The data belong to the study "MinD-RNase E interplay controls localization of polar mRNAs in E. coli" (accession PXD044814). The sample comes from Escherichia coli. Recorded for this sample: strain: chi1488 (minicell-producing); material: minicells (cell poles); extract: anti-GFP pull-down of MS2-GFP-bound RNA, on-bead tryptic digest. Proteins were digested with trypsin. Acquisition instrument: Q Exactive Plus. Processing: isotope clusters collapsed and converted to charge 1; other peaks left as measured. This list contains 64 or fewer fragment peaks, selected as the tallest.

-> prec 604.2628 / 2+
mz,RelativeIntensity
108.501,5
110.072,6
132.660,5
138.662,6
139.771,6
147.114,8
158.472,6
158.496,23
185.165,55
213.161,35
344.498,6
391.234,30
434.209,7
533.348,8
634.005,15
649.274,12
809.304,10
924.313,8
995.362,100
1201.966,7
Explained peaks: [(649.274, "y6"), (809.304, "y7 +C(cam)"), (924.313, "y8 +D"), (995.362, "y9 +A"), (213.161, "b2 +VI"), (185.165, "a2")]
Putative IDs:
#1 VIADC(cam)GC(cam)EGRA (90%)
Mods: carbamidomethylation on C5 and carbamidomethylation on C7; Formula: C46H78N16O18S2; Precursor mass error: -0.9 ppm; Bond coverage: 4 of 10; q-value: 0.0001; Source protein: D-tagatose-1,6-bisphosphate aldolase subunit GatY (gatY, Q8X4R2); Organism: Escherichia coli